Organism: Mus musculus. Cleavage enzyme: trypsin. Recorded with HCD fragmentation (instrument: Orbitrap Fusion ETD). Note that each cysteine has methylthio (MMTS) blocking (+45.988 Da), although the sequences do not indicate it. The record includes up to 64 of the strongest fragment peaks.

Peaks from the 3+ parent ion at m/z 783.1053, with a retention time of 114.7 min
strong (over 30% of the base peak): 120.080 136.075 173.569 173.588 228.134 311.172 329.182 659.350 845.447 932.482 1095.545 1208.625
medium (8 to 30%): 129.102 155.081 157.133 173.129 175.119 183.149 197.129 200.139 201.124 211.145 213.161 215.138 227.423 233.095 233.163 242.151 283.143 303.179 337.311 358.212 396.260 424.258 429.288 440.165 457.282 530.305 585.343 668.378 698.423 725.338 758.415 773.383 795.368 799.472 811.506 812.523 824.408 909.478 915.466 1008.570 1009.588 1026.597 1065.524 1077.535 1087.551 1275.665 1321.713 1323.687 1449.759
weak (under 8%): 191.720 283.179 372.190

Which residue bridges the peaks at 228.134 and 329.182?
The residue mass of threonine (T) is 101.048, which matches the gap of 101.048.

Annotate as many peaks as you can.
y1 = 175.119; y2 = 303.179; y4 = 530.305; y5 = 659.350; y6 = 758.415; y7 = 845.447; y8 = 932.482; y9 = 1095.545; y10 = 1208.625; y11 = 1321.713; y12 = 1449.759; b2 = 228.134; b3 = 329.182; b7 = 799.472; b9 = 1026.597; y9-H2O = 1077.535; b3-H2O = 311.172; b4-H2O = 424.258; a2 = 200.139; internal IP-CO = 183.149; internal TI-H2O = 197.129; internal IP = 211.145; internal TI = 215.138; internal QL = 242.151; internal PLF = 358.212; internal PLFV = 457.282; internal PLFVQ = 585.343; internal PLFVQL = 698.423; imm(F) = 120.080; imm(Y) = 136.075

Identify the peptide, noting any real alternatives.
{"LNTIPLFVQLLYSSVENIQR": "firm"}

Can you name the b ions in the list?
b2, b3, b7 and b9.